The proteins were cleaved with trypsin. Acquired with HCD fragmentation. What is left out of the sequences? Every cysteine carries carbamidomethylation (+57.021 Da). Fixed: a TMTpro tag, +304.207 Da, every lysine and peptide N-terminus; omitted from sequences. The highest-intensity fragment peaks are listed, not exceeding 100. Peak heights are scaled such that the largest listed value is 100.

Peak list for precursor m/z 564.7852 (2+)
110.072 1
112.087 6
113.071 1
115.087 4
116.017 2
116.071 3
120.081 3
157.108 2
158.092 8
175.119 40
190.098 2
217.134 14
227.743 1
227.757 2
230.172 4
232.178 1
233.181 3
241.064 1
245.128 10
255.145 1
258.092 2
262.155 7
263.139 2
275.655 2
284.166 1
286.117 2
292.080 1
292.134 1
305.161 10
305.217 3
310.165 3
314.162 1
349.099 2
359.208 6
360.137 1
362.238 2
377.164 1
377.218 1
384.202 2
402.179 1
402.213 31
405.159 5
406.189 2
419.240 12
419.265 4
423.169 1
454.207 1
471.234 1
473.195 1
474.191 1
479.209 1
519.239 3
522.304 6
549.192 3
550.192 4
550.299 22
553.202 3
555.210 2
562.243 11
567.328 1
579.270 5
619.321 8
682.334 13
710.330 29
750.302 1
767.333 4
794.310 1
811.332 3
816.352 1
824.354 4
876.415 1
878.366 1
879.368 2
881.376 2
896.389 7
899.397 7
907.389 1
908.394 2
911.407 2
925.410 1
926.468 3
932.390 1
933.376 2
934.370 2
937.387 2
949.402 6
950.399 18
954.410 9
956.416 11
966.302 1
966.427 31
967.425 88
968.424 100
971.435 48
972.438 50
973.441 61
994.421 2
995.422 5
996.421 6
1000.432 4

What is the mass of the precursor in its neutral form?
In daltons, 1127.556, from (m/z − 1.00728) × 2.

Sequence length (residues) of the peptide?
7 residues in total.

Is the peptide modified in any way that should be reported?
No modification to report.

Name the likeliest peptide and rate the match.
GGMCPFR (confident, 99%)

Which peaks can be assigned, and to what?
112.087 is imm. R-NH3, 120.081 is imm. F, 157.108 is y1-H2O, 158.092 is y1-NH3, 175.119 is y1, 305.161 is y2-NH3, 305.217 is tag ion, 349.099 is int. GMC, 362.238 is b1, 402.213 is y3-NH3, 405.159 is int. CPF, 419.240 is y3, 522.304 is a3, 550.299 is b3, 562.243 is y4-NH3, 579.270 is y4, 682.334 is a4, 710.330 is b4, 750.302 is y6-NH3, 767.333 is y6